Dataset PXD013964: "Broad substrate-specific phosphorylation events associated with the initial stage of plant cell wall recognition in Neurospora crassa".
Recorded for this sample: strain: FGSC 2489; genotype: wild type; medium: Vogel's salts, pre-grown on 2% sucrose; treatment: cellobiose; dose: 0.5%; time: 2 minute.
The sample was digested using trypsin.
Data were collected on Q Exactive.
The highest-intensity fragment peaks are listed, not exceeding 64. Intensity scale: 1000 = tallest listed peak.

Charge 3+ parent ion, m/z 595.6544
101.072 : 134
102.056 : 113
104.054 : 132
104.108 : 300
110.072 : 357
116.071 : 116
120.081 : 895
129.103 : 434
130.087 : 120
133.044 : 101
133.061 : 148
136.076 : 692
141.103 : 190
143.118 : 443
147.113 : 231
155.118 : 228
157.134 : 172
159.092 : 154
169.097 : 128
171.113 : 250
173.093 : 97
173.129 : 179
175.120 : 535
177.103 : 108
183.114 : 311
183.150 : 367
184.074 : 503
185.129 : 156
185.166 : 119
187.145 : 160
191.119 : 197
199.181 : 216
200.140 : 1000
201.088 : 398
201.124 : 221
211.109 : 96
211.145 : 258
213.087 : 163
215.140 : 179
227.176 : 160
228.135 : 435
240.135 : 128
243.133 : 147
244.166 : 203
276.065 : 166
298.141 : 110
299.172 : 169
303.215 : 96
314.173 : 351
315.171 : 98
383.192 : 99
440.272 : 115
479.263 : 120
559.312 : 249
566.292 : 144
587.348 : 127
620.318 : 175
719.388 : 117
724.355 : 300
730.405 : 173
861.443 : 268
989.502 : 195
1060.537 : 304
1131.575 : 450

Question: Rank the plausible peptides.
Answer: NLAELIAAQME[Methyl]FHKR
Posterior probability: 0.90

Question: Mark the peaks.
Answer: 175.120 is y1, 303.215 is y2, 440.272 is y3, 587.348 is y4, 730.405 is y5, 861.443 is y6, 989.502 is y7, 1060.537 is y8, 1131.575 is y9, 566.292 is y9 2+, 228.135 is b2, 299.172 is b3, 211.109 is b2-NH3, 200.140 is a2, 314.173 is int(LAE), 101.072 is imm Q, 102.056 is imm E, 104.054 is imm M, 110.072 is imm H, 120.081 is imm F

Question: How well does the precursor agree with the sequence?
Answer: Using the theoretical m/z of 595.6541, one obtains an error of +0.6 ppm.